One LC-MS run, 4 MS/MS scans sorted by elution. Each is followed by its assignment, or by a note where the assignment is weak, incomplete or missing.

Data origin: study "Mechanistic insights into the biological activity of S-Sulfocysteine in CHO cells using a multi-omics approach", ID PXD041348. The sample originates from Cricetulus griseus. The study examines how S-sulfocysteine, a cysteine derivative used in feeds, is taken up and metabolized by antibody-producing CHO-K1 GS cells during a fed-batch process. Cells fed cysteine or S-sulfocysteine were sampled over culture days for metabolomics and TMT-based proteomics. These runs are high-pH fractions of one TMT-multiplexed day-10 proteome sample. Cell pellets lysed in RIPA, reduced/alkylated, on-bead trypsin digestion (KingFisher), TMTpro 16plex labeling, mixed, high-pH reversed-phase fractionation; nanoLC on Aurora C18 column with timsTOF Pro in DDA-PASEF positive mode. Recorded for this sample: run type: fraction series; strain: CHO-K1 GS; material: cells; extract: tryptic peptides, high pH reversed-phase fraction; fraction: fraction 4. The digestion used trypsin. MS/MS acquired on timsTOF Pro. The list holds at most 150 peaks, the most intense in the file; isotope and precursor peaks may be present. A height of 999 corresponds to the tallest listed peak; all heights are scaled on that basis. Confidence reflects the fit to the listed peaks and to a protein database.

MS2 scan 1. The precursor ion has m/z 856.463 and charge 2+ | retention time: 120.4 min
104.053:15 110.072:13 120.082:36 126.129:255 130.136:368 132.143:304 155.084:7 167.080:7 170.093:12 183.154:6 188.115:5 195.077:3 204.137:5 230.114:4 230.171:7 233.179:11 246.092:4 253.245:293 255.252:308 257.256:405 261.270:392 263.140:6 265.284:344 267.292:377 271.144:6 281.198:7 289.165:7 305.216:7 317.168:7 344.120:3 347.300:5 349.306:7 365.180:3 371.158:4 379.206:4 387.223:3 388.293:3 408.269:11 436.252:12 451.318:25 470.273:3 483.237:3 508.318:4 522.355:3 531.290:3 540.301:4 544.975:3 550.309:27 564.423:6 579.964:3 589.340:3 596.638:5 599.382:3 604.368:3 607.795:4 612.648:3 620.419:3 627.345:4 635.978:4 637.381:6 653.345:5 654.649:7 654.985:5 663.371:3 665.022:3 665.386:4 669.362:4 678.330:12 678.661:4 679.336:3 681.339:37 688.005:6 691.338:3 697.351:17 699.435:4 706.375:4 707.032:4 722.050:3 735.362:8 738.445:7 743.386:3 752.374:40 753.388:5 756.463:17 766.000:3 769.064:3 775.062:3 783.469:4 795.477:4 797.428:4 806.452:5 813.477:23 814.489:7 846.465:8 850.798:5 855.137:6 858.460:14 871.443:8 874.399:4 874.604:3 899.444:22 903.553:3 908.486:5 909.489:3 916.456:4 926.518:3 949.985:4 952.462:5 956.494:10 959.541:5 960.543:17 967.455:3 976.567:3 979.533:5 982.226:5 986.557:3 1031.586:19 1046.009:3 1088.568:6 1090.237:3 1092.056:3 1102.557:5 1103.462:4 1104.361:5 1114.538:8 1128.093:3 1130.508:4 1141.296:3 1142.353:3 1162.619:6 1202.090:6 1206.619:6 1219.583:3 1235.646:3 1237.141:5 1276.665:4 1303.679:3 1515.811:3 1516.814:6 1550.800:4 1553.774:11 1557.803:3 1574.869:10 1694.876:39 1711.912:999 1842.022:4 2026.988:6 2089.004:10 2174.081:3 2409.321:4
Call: (+304.21)-MNMAFGGTFK(+304.21) (highly likely, 90%)
Modified residues: a TMTpro tag on the N-terminus and a TMTpro tag on K10 | Protein: Phospholipid transfer protein (Pltp, G3H8V4) | Observed mass: 1710.911 Da | Residues whose order the peaks leave open: none
Peaks accounted for: 104.053 is imm(M), 120.082 is imm(F), 126.129 is reporter ion, 130.136 is reporter ion, 132.143 is reporter ion, 305.216 is cleaved tag, 436.252 is b1, 451.318 is y1, 653.345 is a3, 681.339 is b3, 699.435 is y3, 738.445 is y4-H2O, 752.374 is b4, 756.463 is y4, 795.477 is y5-H2O, 813.477 is y5, 871.443 is a5, 899.444 is b5, 960.543 is y6, 1031.586 is y7, 1114.538 is b8, 1162.619 is y8, 1276.665 is y9, 1711.912 is precursor

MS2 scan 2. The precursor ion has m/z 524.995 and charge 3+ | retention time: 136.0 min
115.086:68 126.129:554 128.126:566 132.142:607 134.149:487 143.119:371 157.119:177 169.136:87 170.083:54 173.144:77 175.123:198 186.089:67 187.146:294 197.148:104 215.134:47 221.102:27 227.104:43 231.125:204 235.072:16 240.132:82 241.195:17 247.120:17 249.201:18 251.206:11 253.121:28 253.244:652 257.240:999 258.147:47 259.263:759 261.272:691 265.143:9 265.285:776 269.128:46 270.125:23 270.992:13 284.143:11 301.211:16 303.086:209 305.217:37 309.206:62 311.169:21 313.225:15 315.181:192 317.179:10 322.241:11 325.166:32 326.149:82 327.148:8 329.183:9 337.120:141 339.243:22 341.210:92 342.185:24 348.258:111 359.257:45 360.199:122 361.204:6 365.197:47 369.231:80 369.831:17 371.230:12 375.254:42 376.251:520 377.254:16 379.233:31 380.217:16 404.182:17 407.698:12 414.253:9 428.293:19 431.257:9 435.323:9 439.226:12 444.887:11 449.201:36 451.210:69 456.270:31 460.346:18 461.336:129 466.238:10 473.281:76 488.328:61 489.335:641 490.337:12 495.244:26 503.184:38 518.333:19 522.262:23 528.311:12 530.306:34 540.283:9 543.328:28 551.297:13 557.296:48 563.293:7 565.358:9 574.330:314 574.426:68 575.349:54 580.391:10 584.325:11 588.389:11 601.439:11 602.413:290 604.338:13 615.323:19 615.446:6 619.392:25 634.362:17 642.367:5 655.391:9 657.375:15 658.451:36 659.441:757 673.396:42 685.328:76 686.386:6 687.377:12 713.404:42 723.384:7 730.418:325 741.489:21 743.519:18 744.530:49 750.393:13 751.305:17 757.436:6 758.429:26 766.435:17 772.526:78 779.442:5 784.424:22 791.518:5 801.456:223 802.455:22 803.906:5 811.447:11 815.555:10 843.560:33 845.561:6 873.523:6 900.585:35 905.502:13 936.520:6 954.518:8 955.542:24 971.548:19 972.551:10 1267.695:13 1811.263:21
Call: (+304.21)-ALIGLAGVTLGQR (almost certain, 99%)
Modified residues: a TMTpro tag on the N-terminus | Observed mass: 1571.963 Da | Residues whose order the peaks leave open: G11-R13
Peaks accounted for: 126.129 is reporter ion, 128.126 is reporter ion, 132.142 is reporter ion, 134.149 is reporter ion, 329.183 is internal AGVT, 342.185 is y3-H2O, 348.258 is a1, 360.199 is y3, 361.204 is y3 13C, 371.230 is internal GVTL, 376.251 is b1, 377.254 is b1 13C, 461.336 is a2, 473.281 is y4, 489.335 is b2, 490.337 is b2 13C, 557.296 is y5-NH3, 574.330 is y5, 574.426 is a3, 602.413 is b3, 655.391 is y6-H2O, 659.441 is b4, 673.396 is y6, 730.418 is y7, 744.530 is a5, 772.526 is b5, 784.424 is y8-NH3, 801.456 is y8, 802.455 is y8 13C, 843.560 is b6, 900.585 is b7

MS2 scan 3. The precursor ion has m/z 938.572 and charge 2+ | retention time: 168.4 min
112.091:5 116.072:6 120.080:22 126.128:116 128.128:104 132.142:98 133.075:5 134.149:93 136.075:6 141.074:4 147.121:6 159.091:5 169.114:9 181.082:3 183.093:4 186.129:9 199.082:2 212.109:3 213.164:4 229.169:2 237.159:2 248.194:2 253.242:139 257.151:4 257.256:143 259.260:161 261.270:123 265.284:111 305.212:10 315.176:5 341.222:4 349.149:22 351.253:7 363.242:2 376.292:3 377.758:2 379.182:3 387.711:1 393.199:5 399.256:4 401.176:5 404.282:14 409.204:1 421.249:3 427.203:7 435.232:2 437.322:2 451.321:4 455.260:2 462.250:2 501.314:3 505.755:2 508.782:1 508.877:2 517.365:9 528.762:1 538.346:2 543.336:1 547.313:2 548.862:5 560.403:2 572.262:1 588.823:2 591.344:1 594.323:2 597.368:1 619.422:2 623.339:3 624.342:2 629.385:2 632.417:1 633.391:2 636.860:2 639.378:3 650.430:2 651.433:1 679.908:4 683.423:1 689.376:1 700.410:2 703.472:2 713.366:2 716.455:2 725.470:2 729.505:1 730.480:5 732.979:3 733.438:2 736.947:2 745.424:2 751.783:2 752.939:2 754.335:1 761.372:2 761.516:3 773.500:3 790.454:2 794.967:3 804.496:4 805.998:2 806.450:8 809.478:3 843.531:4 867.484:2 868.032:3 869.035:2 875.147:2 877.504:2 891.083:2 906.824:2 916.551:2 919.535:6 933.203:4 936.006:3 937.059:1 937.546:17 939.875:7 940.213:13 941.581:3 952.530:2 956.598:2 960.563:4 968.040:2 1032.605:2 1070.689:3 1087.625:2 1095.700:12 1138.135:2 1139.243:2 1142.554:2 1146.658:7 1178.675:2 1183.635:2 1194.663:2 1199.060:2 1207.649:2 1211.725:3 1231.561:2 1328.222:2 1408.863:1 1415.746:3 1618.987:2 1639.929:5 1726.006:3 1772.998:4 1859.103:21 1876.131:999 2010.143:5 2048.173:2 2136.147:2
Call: (+304.21)-VLNVNLLGTFNVIR (about even, 60%) or other (about even, 40%)
Observed mass: 1875.129 Da
Peaks accounted for: 120.080 is imm(F), 126.128 is reporter ion, 128.128 is reporter ion, 132.142 is reporter ion, 134.149 is reporter ion, 305.212 is cleaved tag, 376.292 is a1, 404.282 is b1, 501.314 is y4, 517.365 is b2, 730.480 is b4, 736.947 is y13^2, 806.450 is y7, 919.535 is y8, 1032.605 is y9, 1070.689 is b7, 1146.658 is y10, 1211.725 is b9-NH3, 1876.131 is precursor

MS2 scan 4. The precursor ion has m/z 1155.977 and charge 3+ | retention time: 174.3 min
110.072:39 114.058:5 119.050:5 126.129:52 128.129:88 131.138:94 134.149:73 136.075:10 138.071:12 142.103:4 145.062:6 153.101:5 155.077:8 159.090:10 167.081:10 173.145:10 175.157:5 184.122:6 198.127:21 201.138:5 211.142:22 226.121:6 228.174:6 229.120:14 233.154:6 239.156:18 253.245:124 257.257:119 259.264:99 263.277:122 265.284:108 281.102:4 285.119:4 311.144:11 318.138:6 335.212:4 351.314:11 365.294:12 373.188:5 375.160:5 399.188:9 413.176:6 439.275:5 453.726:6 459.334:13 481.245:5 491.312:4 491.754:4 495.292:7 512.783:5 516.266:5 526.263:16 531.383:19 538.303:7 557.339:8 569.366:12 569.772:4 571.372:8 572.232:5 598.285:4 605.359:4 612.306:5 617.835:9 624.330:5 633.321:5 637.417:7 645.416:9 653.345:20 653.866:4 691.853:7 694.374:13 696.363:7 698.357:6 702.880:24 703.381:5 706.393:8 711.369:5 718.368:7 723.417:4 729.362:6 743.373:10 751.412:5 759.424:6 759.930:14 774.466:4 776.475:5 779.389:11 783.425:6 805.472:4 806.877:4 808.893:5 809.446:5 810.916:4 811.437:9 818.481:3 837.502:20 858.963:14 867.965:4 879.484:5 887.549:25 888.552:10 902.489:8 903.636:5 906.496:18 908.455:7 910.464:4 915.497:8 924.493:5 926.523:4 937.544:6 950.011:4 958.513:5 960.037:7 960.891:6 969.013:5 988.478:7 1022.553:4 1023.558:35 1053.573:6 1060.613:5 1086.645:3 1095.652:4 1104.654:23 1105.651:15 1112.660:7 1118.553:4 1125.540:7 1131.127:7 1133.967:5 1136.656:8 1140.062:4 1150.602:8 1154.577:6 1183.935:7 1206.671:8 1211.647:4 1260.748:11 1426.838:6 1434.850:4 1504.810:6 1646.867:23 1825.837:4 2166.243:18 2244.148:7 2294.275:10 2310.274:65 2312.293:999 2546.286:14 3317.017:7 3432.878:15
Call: (+304.21)-FVC(+57.02)AQLPNAVLESISVIDTPGILSGEK(+304.21) (about even, 60%) or other (about even, 40%)
Observed mass: 3464.909 Da
Peaks accounted for: 126.129 is reporter ion, 128.129 is reporter ion, 131.138 is reporter ion, 134.149 is reporter ion, 495.292 is y7-H2O^2, 706.393 is y4-H2O, 711.369 is b3, 837.502 is y5, 910.464 is b5, 1023.558 is b6, 1086.645 is y8-H2O, 1104.654 is y8, 1105.651 is y8 13C, 1646.867 is b12, 2244.148 is b18-NH3
Probable second peptide in the scan: (+304.21)-IINELPQFFPLGLIQHE, charge 2, m/z 1156.65; its peaks: 285.119 is y2, 413.176 is y3, 526.263 is y4, 531.383 is b2, 696.363 is y6, 774.466 is b4, 809.446 is y7, 887.549 is b5, 1053.573 is y9, 1112.660 is b7